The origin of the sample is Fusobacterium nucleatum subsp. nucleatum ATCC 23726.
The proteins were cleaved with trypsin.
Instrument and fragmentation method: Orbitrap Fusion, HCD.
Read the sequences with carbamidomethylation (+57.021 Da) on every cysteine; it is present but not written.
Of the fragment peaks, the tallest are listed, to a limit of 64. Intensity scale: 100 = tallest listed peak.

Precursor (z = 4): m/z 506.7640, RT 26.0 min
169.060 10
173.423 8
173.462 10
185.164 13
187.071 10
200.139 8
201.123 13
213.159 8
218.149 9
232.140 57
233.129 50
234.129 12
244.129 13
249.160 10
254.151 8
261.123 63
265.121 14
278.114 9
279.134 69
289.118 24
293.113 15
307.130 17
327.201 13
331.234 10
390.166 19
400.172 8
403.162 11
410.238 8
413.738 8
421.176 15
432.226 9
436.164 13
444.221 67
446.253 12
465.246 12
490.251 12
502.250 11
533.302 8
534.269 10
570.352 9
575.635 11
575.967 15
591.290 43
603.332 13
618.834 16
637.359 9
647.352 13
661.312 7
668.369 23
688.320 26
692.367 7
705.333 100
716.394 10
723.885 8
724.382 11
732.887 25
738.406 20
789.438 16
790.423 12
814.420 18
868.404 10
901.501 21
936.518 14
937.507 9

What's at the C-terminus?
The residue is lysine (K).

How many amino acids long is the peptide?
Peptide length = 18 residues.

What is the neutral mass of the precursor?
Neutral mass: 2023.027 Da; formula: (m/z − 1.00728) × 4.

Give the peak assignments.
ion	m/z
y(2)	218.149
y(3)	331.234
y(4)	446.253
y(7)	789.438
y(8)	936.518
y(11)++	618.834
y(12)++	668.369
y(13)++	732.887
y(14)++	814.420
y(15)+++	575.635
b(2)	187.071
y(2)-H2O	200.139
y(2)-NH3	201.123
y(13)-H2O++	723.885
y(13)-NH3++	724.382
b(2)-H2O	169.060
y(15)+++ iso1	575.967

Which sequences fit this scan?
EGLPYEVGDKFTNKDLAK
Reliability: 0.99